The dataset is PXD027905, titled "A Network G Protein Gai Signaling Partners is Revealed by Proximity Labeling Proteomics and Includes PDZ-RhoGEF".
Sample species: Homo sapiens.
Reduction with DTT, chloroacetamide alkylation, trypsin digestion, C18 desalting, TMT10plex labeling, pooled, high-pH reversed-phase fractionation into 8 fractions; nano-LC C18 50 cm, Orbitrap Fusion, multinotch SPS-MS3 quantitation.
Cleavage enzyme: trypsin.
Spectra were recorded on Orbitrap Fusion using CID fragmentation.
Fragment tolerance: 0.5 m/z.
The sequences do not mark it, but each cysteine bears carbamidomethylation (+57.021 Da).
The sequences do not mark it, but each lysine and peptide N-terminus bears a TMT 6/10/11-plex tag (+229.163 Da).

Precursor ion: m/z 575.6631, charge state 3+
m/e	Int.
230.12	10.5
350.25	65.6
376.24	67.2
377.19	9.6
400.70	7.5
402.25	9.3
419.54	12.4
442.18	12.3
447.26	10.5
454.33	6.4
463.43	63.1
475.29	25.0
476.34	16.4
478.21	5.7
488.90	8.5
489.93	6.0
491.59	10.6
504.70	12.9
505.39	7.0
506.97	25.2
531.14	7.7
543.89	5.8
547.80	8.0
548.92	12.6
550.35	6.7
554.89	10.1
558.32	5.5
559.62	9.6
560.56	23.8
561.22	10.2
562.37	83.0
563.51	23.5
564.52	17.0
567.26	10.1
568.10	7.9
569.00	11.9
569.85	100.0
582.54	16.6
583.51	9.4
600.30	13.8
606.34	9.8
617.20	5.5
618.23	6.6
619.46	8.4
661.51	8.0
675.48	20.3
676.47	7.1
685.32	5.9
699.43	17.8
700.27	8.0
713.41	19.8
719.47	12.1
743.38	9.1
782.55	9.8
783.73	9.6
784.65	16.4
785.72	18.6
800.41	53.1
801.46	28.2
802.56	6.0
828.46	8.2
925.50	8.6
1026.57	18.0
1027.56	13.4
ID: TAPTLSPEHWK (high, 99%)
Mods: only the fixed ones; Monoisotopic mass: 1723.9663 Da; Mass error: +0.7 ppm; Matched intensity: 61%; Cleavages seen: 8 of 10; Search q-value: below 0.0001; Source protein: Chromosome alignment-maintaining phosphoprotein 1 (CHAMP1, Q96JM3); Residues: 400-410; Order not shown by the fragments: T1-A2, P3-T4
Fragment matches: 569.85 [precursor-H2O(3+)]; 562.37 [y2]; 376.24 [y1]; 350.25 [y3(2+)]; 463.43 [y5(2+)]; 800.41 [b6]; 801.46 [b6+i]; 506.97 [y6(2+)]; 675.48 [b10(2+)]; 713.41 [b5]; 1026.57 [b8]; 699.43 [y3]; 582.54 [b9(2+)]; 600.30 [b4]; 1027.56 [b8+i]; 442.18 [y9(3+)]; 377.19 [y1+i]; 402.25 [b2]; 925.50 [y5]; 828.46 [y4]; 700.27 [y3+i]; 400.70 [b6(2+)]; 454.33 [y5-H2O(2+)]